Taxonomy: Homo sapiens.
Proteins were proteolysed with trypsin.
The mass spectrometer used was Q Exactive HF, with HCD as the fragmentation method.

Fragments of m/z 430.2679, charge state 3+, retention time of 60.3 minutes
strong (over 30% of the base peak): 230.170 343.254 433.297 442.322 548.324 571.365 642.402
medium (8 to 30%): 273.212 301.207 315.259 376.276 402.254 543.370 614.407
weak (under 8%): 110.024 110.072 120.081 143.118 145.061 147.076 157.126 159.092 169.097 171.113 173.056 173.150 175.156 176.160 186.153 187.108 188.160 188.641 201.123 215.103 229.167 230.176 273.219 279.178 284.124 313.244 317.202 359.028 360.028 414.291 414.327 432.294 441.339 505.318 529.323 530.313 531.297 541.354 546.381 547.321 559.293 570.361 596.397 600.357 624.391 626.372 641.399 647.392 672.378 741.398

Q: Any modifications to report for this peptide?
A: Yes, modified as follows: a TMT 6/10/11-plex tag on the N-terminus and a TMT 6/10/11-plex tag on K8.

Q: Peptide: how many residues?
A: Length: 8 residues.

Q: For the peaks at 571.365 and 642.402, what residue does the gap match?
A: A residue mass of 71.037, that of alanine (A), matches the observed gap of 71.037.

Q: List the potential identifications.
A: [+229.1629]-LVEAVDGK[+229.1629] [highly likely, 95%]

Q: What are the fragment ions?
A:
ion	m/z
AV-CO internal	143.118
DG-CO internal	145.061
AV internal	171.113
DG internal	173.056
VD-CO internal	187.108
y1++	188.641
VD internal	215.103
whole tag	230.170
a1+	315.259
b1+	343.254
y1+	376.276
a2+	414.327
y2+	433.297
b2+	442.322
y3-H2O+	530.313
y3-NH3+	531.297
a3+	543.370
y3+	548.324
b3+	571.365
a4+	614.407
b4-H2O+	624.391
b4+	642.402
y4+	647.392